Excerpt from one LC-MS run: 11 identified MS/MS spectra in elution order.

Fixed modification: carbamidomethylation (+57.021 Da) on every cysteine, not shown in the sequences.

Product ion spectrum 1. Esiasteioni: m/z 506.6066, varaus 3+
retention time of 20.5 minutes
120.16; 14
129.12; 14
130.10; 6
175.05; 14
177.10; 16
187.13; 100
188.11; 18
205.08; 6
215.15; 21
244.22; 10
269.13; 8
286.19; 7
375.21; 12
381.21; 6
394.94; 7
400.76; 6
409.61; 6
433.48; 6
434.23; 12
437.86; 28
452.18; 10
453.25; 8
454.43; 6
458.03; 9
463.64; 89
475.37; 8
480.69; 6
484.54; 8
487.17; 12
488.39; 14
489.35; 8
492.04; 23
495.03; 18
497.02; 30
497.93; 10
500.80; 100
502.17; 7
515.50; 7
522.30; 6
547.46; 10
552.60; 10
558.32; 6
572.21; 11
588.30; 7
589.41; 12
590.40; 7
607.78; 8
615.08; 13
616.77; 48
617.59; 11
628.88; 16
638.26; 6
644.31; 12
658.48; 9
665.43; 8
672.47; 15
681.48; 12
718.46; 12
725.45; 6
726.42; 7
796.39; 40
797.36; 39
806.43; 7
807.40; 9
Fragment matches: y1 175.05, b2-NH3 269.13, b2 286.19, y3 375.21, b7++ 400.76, y7++ 437.86, y12+++ 463.64, y4 488.39, p-H2O+++ 500.80, y10++ 588.30, y5 589.41, y11++ 616.77, b11++ 628.88, b6 644.31, b12++ 672.47, y6 718.46
Shortlist:
1) ERGATERETLISR 0.99

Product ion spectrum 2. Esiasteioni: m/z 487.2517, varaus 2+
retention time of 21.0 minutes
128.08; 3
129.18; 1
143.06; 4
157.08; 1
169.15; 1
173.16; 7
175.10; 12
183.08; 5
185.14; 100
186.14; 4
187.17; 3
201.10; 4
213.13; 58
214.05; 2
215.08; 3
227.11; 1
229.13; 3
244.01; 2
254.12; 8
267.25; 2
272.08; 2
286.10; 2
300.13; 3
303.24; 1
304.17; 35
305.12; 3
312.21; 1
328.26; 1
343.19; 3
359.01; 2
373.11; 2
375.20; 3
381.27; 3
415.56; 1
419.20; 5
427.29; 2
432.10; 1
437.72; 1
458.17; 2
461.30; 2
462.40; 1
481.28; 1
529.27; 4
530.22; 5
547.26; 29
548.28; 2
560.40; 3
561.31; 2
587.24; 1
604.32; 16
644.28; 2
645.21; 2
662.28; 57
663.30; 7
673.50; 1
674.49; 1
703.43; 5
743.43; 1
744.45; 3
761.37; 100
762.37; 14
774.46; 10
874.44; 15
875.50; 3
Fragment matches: y1 175.10, a2 185.14, b2 213.13, y2-H2O 286.10, y2 304.17, y6++ 381.27, y3 419.20, b4 427.29, y4-H2O 529.27, y4-NH3 530.22, y4 547.26, y4 isotope 548.28, y5-NH3 645.21, y5 662.28, y5 isotope 663.30, y6 761.37, y6 isotope 762.37, y7 874.44, y7 isotope 875.50
Shortlist:
1) VLVDQDER 0.99

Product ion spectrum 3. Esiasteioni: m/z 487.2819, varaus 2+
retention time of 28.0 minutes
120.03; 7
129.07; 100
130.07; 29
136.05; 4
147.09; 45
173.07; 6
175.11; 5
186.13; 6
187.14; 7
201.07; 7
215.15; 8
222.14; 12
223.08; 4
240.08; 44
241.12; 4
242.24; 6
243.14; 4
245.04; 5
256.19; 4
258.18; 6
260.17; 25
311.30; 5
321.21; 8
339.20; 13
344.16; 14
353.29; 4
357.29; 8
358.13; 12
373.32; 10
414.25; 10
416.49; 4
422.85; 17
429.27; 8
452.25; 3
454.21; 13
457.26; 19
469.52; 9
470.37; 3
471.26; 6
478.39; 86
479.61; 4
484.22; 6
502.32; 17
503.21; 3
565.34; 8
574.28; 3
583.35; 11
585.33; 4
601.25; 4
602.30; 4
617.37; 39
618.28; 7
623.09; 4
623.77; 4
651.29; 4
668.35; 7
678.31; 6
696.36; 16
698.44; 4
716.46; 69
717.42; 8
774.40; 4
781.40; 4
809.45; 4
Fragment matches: y1-H2O 129.07, y1 147.09, b2-H2O 240.08, y2-H2O 242.24, b2 258.18, y2 260.17, b3-H2O 339.20, b3 357.29, y3 373.32, y7++ 422.85, b4-H2O 454.21, p-H2O++ 478.39, y4 502.32, y4 isotope 503.21, b5-H2O 583.35, b5 601.25, y5 617.37, y5 isotope 618.28, b6-H2O 696.36, y6-H2O 698.44, y6 716.46, y6 isotope 717.42, b7-H2O 809.45
Shortlist:
1) EKVDEIIK 0.99

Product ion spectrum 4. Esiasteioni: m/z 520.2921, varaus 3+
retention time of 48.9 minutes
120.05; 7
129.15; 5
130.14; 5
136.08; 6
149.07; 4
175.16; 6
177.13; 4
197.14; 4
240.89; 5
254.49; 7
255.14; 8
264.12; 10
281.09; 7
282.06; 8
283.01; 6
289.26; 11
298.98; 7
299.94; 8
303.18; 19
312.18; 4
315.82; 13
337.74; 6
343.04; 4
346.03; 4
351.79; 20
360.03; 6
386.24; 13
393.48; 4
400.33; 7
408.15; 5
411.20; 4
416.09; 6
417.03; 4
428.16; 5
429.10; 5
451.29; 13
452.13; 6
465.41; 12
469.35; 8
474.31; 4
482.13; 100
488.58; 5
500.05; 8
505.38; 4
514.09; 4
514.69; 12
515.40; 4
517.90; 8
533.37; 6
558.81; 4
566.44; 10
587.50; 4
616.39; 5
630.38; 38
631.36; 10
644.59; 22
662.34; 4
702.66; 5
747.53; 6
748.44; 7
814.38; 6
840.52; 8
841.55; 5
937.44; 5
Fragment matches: F immonium 120.05, y1 175.16, b2-NH3 or y2-NH3 255.14, y6++ 315.82, y4 386.24, b3 428.16, b8++ 465.41, y9++ 469.35, y13+++ 482.13, p-H2O+++ 514.69, y10++ 517.90, y5 533.37, y11++ 566.44, b10++ 587.50, y6 630.38, y6 isotope 631.36, y12++ or b12++ 644.59, y8 840.52, y8 isotope 841.55, y9 937.44
Shortlist:
1) DRRPPPPLPFGGPR 0.99

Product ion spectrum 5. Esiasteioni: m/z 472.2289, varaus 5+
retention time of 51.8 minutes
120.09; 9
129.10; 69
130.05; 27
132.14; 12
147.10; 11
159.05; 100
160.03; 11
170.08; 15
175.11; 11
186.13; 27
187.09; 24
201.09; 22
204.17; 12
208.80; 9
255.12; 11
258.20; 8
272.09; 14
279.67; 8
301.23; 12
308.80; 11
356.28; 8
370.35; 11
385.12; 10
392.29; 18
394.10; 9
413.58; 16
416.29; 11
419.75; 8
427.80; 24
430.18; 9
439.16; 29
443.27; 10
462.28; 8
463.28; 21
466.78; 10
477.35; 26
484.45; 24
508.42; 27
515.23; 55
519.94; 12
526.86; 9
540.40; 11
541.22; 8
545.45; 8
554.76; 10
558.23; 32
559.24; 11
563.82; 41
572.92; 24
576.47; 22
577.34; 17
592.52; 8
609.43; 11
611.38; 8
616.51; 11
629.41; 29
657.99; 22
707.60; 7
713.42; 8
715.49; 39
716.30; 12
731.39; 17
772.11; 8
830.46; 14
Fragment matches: b2 129.10, y1 147.10, W immonium 159.05, y2-H2O 186.13, y2 204.17, y4 392.29, b5 443.27, y5 463.28, y14+++ 515.23, b6 558.23, b6 isotope 559.24, y6 576.47, y11++ 592.52, b7 629.41, y12++ 657.99, y7 713.42, y13++ 715.49, y14++ 772.11
Shortlist:
1) AGKGEDAWLDMCRGPHLASTGK 0.99

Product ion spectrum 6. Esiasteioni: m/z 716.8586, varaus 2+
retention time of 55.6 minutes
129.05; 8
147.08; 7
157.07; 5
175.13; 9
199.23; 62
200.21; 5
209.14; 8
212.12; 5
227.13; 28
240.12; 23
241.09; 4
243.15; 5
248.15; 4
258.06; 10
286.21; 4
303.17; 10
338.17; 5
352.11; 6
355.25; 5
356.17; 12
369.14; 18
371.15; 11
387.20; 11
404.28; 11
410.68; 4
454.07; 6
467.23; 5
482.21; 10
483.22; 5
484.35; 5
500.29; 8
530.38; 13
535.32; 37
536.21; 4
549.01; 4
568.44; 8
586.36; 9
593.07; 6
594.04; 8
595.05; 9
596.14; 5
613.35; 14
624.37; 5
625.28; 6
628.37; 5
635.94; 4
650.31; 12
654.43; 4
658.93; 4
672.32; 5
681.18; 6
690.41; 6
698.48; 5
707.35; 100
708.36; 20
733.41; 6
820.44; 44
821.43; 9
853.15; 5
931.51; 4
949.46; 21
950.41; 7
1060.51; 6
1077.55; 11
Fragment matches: y1-H2O 157.07, y1 175.13, a2 199.23, b2-H2O 209.14, b2 227.13, y2-NH3 286.21, y2 303.17, b3-H2O 338.17, b3 356.17, y3-NH3 387.20, y3 404.28, y7++ 410.68, b4-NH3 467.23, b4 484.35, y9-H2O++ 530.38, y4 535.32, y4 isotope 536.21, b5 613.35, y5 650.31, y6-NH3 690.41, a6 698.48, y6 707.35, y6 isotope 708.36, y7 820.44, y7 isotope 821.43, y8-H2O 931.51, y8 949.46, y8 isotope 950.41, y9-NH3 1060.51, y9 1077.55
Shortlist:
1) LIEQEIGDMTQR 0.99

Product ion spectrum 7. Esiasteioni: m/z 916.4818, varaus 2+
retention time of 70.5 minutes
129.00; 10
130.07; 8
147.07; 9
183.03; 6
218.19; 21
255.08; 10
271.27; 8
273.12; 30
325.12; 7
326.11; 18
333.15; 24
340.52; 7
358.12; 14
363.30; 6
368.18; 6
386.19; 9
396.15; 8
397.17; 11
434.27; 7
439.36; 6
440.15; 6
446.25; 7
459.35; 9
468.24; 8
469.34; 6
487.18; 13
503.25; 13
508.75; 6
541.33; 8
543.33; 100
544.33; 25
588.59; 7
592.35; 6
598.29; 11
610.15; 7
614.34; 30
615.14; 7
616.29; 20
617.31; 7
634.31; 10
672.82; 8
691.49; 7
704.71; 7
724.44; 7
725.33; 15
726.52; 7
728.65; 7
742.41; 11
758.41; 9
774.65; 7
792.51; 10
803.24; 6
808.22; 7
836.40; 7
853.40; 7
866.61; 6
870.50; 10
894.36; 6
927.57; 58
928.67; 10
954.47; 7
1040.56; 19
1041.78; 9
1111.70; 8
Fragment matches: y1 147.07, y2 218.19, b3-H2O 255.08, b3 273.12, y3 333.15, a4 358.12, b4-H2O 368.18, b4 386.19, y4 446.25, a5 459.35, b5 487.18, y5 543.33, y5 isotope 544.33, y6 614.34, b6-H2O 616.29, b6 634.31, y7-H2O 724.44, y7-NH3 725.33, y7-NH3 isotope 726.52, y7 742.41, b8 792.51, y8-NH3 853.40, y8 870.50, y9 927.57, y9 isotope 928.67, y10 1040.56, y11 1111.70
Shortlist:
1) GSQITFSALGQQAPIDAK 0.99

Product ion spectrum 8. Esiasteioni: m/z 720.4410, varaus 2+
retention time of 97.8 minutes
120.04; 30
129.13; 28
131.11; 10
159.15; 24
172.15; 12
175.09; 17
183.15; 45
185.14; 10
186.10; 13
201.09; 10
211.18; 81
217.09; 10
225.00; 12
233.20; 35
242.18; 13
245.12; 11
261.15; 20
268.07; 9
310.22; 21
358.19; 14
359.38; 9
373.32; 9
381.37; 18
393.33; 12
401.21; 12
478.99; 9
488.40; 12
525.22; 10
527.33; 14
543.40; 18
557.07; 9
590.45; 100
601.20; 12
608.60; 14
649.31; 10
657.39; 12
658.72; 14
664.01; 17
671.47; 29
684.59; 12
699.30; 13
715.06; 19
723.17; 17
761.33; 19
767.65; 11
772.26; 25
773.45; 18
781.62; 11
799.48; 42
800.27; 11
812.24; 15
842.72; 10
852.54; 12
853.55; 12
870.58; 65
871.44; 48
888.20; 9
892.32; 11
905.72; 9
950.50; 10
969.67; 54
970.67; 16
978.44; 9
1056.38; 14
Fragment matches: F immonium 120.04, y1 175.09, a2 233.20, b2 261.15, b3 358.19, y3 401.21, y5 543.40, y11++ 590.45, y12++ 664.01, y6 671.47, y7 799.48, y8-NH3 853.55, y8 870.58, b9-H2O 950.50, y9 969.67, y9 isotope 970.67
Shortlist:
1) LFPLVAQQAALLR 0.99

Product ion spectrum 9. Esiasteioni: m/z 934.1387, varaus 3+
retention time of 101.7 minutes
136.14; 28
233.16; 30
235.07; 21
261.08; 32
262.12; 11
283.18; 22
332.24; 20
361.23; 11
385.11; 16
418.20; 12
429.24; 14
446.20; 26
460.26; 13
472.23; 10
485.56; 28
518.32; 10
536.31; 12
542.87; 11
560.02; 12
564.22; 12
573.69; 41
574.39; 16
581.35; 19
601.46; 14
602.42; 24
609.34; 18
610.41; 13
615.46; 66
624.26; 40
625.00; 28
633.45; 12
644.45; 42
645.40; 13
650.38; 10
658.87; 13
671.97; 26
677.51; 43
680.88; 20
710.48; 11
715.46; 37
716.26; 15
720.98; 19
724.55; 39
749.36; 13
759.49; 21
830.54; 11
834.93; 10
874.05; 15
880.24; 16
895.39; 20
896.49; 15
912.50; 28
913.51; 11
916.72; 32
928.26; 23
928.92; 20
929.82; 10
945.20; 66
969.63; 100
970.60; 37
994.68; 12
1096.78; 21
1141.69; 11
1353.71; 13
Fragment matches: Y immonium 136.14, a2 233.16, b2 261.08, b3 332.24, y3 361.23, b4-NH3 429.24, b4 446.20, y4 460.26, y9++ 485.56, y10++ 542.87, b10++ 573.69, a5 581.35, b5 609.34, b11++ 624.26, y6 644.45, y6 isotope 645.40, y13++ 677.51, b12++ 680.88, b13-H2O++ 715.46, y14++ 720.98, b13++ 724.55, y7 759.49, b15++ 830.54, b8 912.50, b8 isotope 913.51, b17++ 916.72, p-H2O+++ 928.26, y18++ 945.20, y9 969.63, y9 isotope 970.60, y19++ 994.68, y21++ 1096.78, y11 1141.69, y13 1353.71
Shortlist:
1) YPANYGFVPHTLSPDGDPLDALVVSR 0.99

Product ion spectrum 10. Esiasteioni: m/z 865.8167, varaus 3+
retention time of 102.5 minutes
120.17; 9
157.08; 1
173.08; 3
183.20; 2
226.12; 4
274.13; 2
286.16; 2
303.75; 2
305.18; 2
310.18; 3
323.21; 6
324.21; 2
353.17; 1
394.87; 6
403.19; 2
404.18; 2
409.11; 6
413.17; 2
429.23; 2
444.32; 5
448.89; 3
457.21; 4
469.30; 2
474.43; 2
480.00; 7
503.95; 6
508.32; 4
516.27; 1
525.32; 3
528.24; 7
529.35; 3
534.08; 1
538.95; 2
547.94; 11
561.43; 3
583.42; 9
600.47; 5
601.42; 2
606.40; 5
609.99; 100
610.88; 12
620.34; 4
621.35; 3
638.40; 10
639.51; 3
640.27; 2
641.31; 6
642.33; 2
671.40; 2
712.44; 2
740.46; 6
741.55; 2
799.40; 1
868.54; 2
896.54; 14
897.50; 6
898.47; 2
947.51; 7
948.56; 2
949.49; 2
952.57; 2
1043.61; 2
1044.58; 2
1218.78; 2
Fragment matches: F immonium 120.17, b2 226.12, y3 404.18, y9++ 448.89, b5-NH3 508.32, b5 525.32, b10++ 547.94, y11++ 561.43, y5-NH3 or b11++ 583.42, y5 600.47, y5 isotope 601.42, y12++ 609.99, b6-H2O 620.34, b6 638.40, b6 isotope 639.51, y6 671.40, y9 896.54, y9 isotope 897.50, b9 947.51, b9 isotope 948.56
Shortlist:
1) QPSLVIPPDFALVPPQPGAAPVQTR 0.90

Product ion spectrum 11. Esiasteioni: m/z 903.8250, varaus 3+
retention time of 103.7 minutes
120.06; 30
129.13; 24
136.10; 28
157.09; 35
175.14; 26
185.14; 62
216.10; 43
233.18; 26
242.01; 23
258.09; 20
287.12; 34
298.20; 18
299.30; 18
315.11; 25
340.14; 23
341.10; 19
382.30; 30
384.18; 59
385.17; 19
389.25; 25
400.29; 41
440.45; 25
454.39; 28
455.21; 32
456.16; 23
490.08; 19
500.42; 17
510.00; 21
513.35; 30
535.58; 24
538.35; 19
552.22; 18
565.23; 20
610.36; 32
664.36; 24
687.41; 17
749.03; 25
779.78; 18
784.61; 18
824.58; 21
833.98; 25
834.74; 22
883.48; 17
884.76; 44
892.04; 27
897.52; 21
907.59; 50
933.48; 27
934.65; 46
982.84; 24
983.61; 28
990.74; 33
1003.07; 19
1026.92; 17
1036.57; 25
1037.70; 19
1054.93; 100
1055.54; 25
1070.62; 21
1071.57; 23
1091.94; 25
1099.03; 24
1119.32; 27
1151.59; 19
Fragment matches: Y immonium 136.10, y1-H2O or a2 157.09, y1 175.14, b2 185.14, b4-H2O 382.30, b4 400.29, y8++ 454.39, b5 513.35, y5 610.36, b10-NH3 897.52, y8 907.59, y9 1036.57, y9 isotope 1037.70, b12 or y20++ 1070.62, y21++ 1099.03, y10 1151.59
Shortlist:
1) LASQIGSGLSGVLYVLDEPSIGLHQR 0.90

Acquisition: The study's record names Rhizobium sp. Leaf68 and Sphingomonas sp. Leaf257. Proteolytic enzyme: trypsin. Data were collected with HCD fragmentation on Orbitrap Fusion. Fragment masses are of low resolution, good to about 0.5 m/z.